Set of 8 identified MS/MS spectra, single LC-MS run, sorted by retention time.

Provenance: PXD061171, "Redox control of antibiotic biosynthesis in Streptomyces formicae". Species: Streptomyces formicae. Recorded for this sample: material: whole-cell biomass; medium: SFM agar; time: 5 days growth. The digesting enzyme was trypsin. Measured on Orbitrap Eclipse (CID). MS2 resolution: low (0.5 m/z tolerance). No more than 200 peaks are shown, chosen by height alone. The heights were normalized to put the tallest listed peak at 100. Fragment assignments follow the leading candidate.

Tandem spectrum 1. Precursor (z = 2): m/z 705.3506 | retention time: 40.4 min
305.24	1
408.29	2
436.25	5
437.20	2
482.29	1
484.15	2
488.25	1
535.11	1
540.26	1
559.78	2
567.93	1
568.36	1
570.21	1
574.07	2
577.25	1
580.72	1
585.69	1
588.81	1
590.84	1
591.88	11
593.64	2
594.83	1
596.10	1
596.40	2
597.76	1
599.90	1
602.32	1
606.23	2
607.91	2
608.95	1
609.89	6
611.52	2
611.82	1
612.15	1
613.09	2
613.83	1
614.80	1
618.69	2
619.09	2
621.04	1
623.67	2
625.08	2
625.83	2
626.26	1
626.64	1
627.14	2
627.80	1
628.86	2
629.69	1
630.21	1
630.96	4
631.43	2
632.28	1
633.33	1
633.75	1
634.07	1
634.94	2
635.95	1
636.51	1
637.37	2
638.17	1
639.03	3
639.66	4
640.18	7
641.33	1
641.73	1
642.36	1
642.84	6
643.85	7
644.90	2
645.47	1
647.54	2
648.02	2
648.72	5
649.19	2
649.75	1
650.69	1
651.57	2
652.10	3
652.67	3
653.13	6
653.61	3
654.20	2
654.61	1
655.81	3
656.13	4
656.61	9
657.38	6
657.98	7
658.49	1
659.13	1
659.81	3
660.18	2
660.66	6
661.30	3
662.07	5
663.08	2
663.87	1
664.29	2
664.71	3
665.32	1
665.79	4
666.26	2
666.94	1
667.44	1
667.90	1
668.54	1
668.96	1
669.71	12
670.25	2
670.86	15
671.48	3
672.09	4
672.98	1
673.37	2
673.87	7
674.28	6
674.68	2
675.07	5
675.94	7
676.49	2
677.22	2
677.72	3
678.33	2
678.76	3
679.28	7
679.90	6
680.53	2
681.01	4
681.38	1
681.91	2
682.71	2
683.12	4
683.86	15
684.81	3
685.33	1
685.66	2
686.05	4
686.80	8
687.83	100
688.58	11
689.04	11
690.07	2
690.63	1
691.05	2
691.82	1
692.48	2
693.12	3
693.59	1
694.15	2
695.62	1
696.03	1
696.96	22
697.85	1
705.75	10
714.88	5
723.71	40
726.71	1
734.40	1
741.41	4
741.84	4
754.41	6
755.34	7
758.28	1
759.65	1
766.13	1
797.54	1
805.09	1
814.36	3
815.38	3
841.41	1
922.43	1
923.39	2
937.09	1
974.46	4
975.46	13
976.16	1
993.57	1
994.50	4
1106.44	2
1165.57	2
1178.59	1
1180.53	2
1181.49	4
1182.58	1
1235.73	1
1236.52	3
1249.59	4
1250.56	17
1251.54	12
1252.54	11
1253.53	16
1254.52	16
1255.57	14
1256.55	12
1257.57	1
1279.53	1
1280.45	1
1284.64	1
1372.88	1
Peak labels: a1 408.29 | b1 436.25 | b1 13C 437.20 | y7 656.61 | b4 754.41 | y9 814.36 | y10 974.46 | b7-H2O 975.46
Best candidate: (tmtpro)-MC(cam)GTPAAGNAR (prob. 0.90)

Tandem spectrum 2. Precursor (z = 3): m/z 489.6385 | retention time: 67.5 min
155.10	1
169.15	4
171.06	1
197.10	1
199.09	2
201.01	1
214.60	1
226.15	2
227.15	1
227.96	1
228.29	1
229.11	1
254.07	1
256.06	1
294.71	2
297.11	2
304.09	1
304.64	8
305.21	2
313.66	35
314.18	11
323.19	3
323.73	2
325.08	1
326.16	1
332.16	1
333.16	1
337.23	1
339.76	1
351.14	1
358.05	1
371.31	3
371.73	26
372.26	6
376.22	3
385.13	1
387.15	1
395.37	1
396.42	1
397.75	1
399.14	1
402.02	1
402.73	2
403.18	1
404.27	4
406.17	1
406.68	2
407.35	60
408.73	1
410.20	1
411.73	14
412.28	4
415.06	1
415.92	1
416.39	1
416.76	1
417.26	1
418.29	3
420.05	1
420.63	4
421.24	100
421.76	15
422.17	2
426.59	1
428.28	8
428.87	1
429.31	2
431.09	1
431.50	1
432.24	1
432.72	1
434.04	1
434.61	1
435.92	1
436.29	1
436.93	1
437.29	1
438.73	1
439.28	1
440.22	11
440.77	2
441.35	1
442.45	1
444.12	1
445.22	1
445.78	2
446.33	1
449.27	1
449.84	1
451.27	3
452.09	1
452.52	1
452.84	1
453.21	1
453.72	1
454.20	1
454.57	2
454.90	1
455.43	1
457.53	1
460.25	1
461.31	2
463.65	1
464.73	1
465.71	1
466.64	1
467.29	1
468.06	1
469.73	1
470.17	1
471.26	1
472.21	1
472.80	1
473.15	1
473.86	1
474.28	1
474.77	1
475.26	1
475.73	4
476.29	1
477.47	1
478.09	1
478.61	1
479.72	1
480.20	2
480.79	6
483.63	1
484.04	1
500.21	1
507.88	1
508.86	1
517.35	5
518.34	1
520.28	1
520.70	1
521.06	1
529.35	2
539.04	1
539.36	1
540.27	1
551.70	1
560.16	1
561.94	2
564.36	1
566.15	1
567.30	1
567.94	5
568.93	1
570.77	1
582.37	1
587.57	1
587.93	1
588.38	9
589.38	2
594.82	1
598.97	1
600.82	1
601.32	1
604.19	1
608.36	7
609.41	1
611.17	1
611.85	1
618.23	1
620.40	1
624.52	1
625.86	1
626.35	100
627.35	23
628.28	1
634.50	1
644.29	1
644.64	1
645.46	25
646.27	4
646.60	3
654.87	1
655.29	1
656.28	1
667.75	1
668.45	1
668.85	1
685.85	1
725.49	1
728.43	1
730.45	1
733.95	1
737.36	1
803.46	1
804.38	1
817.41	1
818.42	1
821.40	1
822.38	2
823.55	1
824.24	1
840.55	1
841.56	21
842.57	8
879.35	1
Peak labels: y6-H2O^2 304.64 | y6^2 313.66 | b5^2 371.73 | a1 376.22 | y8-H2O^2 402.73 | b1 404.27 | y8^2 411.73 | b6^2 421.24 | y4 428.28 | y9^2 440.22 | y10^2 475.73 | b2 517.35 | b2 13C 518.34 | y5 529.35 | b3 588.38 | b3 13C 589.38 | y6-H2O 608.36 | y6-H2O 13C 609.41 | y6 626.35 | y6 13C 627.35 | b4 645.46 | b4 13C 646.27 | b6 841.56 | b6 13C 842.57
Best candidate: (tmtpro)-VIAGPVPTPVGR (prob. 0.99)

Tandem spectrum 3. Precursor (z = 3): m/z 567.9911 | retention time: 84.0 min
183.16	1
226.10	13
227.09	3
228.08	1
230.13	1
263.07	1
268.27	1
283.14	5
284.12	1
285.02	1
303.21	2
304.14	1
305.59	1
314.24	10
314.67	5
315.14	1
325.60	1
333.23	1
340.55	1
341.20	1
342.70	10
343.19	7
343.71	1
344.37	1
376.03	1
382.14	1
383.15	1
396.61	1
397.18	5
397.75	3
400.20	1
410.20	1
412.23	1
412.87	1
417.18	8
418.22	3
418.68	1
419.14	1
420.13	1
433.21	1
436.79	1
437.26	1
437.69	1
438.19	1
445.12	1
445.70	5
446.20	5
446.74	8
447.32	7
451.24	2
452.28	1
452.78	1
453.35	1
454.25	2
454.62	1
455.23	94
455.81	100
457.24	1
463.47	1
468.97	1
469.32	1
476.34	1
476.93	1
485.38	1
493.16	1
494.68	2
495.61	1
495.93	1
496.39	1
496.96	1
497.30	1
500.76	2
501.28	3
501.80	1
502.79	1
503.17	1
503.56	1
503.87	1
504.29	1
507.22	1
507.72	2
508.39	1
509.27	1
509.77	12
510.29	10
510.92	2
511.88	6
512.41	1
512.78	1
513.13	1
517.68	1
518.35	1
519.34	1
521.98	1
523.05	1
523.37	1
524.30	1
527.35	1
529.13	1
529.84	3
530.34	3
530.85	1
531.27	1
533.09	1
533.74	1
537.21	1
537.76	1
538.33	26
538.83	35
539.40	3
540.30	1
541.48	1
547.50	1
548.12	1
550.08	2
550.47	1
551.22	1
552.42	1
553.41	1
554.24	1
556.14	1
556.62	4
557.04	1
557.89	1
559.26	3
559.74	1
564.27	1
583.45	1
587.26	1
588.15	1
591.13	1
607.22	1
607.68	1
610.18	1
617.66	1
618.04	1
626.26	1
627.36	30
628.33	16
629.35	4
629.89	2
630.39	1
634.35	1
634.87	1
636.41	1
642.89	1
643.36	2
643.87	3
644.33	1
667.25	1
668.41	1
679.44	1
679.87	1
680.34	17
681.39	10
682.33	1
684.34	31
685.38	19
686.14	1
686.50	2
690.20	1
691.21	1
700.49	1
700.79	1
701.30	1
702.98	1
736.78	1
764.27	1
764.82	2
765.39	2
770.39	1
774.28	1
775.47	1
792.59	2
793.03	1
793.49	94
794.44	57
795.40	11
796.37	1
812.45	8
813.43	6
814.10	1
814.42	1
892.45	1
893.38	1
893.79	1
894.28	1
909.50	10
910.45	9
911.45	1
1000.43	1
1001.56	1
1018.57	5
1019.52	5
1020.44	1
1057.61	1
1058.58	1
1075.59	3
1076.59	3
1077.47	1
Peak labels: y5^2 314.24 | y6^2 342.70 | y3 417.18 | y8-NH3^2 or y8-H2O^2 446.74 | y8^2 455.23 | b6-H2O^2 500.76 | b6^2 509.77 | y9^2 511.88 | y4 530.34 | b7^2 538.33 | y5 627.36 | y5 13C 628.33 | b3 680.34 | y6 684.34 | b4 793.49 | b4 13C 794.44 | y7 812.45 | y8 909.50 | b6 1018.57 | b7 1075.59
Best candidate: (tmtpro)-LFDLPQGPINQR (prob. 0.99)

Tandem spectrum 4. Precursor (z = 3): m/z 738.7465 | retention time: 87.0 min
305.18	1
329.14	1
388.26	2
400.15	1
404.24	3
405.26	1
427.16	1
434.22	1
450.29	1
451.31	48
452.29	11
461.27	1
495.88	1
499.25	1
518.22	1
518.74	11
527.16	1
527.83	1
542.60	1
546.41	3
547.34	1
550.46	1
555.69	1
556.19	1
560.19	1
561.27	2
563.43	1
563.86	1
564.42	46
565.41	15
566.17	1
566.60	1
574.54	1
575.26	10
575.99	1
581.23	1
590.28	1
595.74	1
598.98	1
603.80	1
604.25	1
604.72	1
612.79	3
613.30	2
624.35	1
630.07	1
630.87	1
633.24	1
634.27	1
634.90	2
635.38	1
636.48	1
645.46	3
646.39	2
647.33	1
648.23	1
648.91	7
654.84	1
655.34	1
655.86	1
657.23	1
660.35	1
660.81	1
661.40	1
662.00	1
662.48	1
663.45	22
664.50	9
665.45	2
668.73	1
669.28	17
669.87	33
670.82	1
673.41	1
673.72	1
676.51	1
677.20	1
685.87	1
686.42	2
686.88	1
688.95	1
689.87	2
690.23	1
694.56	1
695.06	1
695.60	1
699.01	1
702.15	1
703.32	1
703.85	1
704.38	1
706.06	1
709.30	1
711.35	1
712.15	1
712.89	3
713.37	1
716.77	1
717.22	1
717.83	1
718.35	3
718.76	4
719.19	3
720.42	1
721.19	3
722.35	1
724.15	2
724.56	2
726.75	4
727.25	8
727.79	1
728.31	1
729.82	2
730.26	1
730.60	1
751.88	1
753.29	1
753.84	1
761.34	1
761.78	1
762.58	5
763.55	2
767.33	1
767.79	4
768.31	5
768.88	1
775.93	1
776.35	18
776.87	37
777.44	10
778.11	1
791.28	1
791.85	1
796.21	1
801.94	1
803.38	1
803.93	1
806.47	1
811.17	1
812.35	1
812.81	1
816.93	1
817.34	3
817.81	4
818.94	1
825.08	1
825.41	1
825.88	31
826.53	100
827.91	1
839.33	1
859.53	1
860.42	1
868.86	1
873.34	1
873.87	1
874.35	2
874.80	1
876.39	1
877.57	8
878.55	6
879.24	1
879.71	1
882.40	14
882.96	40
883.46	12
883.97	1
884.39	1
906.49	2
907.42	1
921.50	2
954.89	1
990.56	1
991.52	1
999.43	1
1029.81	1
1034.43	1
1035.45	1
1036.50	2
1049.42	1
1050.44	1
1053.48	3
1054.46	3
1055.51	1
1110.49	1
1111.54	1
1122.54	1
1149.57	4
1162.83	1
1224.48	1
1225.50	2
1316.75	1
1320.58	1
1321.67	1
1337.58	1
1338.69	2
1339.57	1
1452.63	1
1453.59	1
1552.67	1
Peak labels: b1 404.24 | b1 13C 405.26 | y1 451.31 | y1 13C 452.29 | b7-H2O^2 or b7-NH3^2 518.74 | y2-H2O 546.41 | y2-H2O 13C 547.34 | y2 564.42 | y2 13C 565.41 | b9^2 612.79 | y3-H2O 645.46 | y3-H2O 13C 646.39 | y3 663.45 | y3 13C 664.50 | b10^2 669.28 | y10^2 712.89 | b11^2 726.75 | y4 762.58 | y4 13C 763.55 | b12^2 776.87 | b13^2 825.88 | b14^2 882.40 | b6 906.49 | b6 13C 907.42 | b7 1053.48
Best candidate: (tmtpro)-VGSQDDFGNIDVVLK(tmtpro) (prob. 0.99)

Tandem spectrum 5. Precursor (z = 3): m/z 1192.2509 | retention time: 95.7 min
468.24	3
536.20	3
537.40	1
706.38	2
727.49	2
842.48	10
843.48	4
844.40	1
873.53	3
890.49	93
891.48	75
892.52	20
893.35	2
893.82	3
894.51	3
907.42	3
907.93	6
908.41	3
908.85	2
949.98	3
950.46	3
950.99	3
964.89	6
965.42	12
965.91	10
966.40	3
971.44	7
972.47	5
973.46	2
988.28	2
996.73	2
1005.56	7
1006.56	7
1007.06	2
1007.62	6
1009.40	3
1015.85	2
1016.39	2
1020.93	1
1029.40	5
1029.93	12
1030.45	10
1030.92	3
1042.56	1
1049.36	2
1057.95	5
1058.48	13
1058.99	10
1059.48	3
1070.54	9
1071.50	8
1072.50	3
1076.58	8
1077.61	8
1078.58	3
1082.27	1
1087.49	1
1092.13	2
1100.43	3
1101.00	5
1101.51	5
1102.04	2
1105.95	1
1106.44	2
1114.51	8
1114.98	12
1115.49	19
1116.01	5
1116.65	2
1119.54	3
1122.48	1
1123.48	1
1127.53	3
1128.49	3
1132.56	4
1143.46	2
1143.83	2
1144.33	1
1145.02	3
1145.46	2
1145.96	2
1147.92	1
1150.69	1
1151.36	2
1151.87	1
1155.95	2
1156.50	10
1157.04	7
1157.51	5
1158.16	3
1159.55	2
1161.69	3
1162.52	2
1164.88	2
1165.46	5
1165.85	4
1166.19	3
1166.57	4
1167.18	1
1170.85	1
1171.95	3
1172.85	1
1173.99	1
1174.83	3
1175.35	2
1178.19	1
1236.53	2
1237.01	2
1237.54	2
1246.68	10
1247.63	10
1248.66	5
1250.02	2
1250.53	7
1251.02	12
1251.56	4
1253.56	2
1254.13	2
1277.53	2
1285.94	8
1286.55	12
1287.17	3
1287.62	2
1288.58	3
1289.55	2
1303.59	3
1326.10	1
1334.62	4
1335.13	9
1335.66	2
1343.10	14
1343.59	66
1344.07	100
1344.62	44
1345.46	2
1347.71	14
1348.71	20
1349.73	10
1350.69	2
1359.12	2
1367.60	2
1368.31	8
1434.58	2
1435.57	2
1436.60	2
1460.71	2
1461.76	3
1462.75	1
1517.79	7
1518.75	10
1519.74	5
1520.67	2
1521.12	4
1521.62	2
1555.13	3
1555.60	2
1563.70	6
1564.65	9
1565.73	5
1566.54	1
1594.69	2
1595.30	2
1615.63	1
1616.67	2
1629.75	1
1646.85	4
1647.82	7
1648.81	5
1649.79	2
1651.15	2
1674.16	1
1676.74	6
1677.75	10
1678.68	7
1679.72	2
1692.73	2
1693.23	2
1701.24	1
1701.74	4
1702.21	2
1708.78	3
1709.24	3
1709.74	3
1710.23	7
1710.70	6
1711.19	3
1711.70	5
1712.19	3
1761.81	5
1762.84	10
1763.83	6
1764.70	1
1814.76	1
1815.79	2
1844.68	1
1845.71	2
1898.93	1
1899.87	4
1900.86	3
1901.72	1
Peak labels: b1 468.24 | b5 842.48 | b5 13C 843.48 | y8 890.49 | b14^2 965.42 | b6 971.44 | b6 13C 972.47 | y9 1005.56 | y19^2 1006.56 | b15^2 1029.93 | b7 1070.54 | y10 1076.58 | b17^2 1114.98 | b8 1127.53 | b18-H2O^2 or b18-NH3^2 1156.50 | y12 1246.68 | b22^2 1343.59 | y13 1347.71 | b10 1434.58 | b10 13C 1435.57 | y15 1517.79 | b11 1563.70 | y16 1646.85 | b12 1676.74 | y17 1761.81
Best candidate: (tmtpro)-YGTTDEVGC(cam)FELHDEGITGLADPSGLFLTR (prob. 0.99)

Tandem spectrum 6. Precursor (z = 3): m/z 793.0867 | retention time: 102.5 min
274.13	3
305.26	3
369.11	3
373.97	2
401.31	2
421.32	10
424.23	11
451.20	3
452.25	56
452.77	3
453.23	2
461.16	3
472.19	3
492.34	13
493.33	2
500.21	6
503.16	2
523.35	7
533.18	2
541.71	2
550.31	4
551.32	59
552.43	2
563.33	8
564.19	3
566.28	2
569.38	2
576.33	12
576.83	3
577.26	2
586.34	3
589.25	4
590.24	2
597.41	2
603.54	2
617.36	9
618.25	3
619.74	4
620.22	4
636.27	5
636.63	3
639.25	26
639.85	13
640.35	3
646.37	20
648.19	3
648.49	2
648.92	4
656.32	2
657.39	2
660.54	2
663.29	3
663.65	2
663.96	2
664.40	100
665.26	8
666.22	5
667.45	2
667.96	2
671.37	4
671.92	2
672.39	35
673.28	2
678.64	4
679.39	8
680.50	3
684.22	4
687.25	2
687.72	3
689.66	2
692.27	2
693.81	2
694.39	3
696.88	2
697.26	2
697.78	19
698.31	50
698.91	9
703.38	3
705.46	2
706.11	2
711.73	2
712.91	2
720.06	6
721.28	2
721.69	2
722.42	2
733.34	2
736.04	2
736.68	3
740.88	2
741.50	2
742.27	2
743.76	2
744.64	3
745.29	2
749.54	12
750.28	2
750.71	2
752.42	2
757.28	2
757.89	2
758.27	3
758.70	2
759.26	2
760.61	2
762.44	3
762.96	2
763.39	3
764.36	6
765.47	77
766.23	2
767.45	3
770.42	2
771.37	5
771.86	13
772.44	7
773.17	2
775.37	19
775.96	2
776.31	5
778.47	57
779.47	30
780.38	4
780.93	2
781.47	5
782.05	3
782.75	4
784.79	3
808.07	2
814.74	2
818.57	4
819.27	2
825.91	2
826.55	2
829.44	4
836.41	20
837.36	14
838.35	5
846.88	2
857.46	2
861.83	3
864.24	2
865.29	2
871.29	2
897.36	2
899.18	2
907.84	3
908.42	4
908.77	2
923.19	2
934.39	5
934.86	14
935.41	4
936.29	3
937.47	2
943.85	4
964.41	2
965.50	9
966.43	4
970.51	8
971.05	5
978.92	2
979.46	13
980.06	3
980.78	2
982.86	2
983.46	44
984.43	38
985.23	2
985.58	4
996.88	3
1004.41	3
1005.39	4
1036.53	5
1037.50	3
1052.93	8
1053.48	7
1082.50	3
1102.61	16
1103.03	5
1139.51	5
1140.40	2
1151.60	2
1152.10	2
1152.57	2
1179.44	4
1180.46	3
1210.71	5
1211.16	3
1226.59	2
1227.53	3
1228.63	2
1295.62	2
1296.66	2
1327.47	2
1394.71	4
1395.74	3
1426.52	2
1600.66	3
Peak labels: y2 274.13 | y3 421.32 | y4 or y9^2 492.34 | y5 563.33 | y5 13C 564.19 | b8^2 576.33 | b10-H2O^2 639.25 | y6-H2O 646.37 | y6 664.40 | y6 13C 665.26 | b4 679.39 | b4 13C 680.50 | b11^2 698.31 | y7-H2O 703.38 | b12^2 771.86 | b5 778.47 | b5 13C 779.47 | y8 836.41 | y9-H2O 965.50 | b17^2 979.46 | y9 983.46 | y10 1082.50 | y11 1139.51 | y11 13C 1140.40 | y12 1226.59 | b10 1295.62 | b10 13C 1296.66 | b11 1394.71 | b11 13C 1395.74
Best candidate: (tmtpro)-GGFIVPEFSGVFDGTAAFVR (prob. 0.95) or (tmtpro)-GGFIVPEFSGVFGDTAAFVR (prob. 0.05)
Two adjacent residues could be the other way round.

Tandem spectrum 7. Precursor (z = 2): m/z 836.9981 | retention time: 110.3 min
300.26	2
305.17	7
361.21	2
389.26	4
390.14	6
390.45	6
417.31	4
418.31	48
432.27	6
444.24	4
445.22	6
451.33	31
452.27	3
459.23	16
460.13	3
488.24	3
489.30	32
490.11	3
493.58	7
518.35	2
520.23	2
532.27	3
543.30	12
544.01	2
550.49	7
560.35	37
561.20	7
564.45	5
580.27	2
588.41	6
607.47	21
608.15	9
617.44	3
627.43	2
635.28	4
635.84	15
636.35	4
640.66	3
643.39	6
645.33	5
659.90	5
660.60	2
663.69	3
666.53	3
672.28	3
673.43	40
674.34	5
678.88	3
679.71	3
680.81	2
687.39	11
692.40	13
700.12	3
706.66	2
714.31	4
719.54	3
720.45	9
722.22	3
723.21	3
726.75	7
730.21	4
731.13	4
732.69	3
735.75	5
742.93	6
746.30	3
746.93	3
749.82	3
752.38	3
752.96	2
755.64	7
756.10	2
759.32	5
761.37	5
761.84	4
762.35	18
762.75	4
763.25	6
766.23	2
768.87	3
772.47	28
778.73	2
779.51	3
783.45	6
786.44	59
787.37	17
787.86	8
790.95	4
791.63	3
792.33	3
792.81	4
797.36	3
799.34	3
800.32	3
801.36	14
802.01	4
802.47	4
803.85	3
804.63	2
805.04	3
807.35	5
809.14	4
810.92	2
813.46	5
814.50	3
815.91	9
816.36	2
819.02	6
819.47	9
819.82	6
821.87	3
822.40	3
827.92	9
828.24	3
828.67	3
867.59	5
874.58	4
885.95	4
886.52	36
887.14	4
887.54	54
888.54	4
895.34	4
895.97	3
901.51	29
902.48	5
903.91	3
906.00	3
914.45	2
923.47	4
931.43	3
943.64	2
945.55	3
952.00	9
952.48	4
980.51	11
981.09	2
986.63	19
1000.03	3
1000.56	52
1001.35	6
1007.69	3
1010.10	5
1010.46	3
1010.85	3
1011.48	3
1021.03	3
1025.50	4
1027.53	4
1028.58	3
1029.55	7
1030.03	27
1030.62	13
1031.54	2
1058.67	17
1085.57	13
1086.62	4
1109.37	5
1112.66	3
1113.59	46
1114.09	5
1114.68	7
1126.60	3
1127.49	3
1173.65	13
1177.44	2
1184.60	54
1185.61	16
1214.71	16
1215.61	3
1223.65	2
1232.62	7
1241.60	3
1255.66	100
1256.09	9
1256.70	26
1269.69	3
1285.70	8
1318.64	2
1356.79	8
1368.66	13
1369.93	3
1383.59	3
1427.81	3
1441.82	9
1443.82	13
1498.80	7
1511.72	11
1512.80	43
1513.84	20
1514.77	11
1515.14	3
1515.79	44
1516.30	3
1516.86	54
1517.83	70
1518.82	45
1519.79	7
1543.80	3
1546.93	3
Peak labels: b1 418.31 | y9^2 451.33 | y5 459.23 | y5 13C 460.13 | b2 489.30 | b2 13C 490.11 | b3 560.35 | b3 13C 561.20 | b4 673.43 | b4 13C 674.34 | y7 687.39 | b5 772.47 | y8 786.44 | y8 13C 787.37 | precursor-H2O^2 827.92 | b6 887.54 | b6 13C 888.54 | y9 901.51 | y9 13C 902.48 | b7 986.63 | y10 1000.56 | b8 1085.57 | b8 13C 1086.62 | y11 1113.59 | y12 1184.60 | y12 13C 1185.61 | b9 1214.71 | b9 13C 1215.61 | y13 1255.66 | b10 1285.70 | b11 1356.79 | b12 1427.81 | b13 1498.80
Best candidate: (tmtpro)-LAALVDVVEAAAAR (prob. 0.99)

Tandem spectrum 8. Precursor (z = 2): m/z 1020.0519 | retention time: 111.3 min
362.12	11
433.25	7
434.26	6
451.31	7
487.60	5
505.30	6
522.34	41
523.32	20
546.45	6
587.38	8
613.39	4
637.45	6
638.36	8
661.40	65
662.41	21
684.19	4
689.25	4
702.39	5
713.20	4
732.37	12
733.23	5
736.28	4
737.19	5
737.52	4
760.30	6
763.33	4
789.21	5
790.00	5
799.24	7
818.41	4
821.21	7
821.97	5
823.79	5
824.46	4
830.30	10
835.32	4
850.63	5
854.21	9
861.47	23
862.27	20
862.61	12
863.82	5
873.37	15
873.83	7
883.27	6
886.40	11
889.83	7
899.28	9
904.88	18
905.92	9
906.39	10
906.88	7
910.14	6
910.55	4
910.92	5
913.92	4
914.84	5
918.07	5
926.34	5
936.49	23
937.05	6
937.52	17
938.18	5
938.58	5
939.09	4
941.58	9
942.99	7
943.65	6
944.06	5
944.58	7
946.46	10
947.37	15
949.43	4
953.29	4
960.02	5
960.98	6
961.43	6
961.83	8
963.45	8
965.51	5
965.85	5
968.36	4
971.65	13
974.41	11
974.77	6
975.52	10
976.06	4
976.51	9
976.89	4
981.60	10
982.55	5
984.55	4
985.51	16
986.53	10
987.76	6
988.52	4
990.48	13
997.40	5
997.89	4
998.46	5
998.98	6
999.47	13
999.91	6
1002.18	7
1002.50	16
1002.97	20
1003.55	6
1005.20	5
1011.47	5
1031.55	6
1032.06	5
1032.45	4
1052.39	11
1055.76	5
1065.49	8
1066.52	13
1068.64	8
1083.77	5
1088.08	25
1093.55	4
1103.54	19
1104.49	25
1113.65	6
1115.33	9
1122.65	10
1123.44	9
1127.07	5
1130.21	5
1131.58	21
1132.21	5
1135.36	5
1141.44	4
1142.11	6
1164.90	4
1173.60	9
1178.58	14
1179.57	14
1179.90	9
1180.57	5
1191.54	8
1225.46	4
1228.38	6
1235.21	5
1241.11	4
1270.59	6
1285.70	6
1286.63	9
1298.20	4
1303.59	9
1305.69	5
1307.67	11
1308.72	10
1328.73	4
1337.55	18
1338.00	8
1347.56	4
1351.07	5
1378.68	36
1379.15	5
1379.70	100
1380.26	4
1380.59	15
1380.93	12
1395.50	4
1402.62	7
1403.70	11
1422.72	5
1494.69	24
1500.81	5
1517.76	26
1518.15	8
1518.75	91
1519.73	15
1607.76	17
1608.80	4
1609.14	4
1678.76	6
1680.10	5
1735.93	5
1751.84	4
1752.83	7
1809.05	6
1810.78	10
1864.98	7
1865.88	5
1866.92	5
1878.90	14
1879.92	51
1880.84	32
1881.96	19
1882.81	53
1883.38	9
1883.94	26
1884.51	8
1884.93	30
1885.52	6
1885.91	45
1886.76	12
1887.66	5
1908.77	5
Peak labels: b1 362.12 | b2 433.25 | y4-NH3 505.30 | y4 522.34 | b3 546.45 | y5 637.45 | b4 661.40 | b4 13C 662.41 | b5 732.37 | b5 13C 733.23 | y6 736.28 | b6 861.47 | y8 936.49 | a7 946.46 | b7 974.41 | y9 1065.49 | b8 1103.54 | y10 1178.58 | b10-H2O 1285.70 | b10 1303.59 | y11 1307.67 | y11 13C 1308.72 | y12 1378.68 | b12 1517.76 | b14 1751.84 | b15 1864.98 | b15 13C 1865.88
Best candidate: (tmtpro)-GALDAELESLVDYALR (prob. 0.99)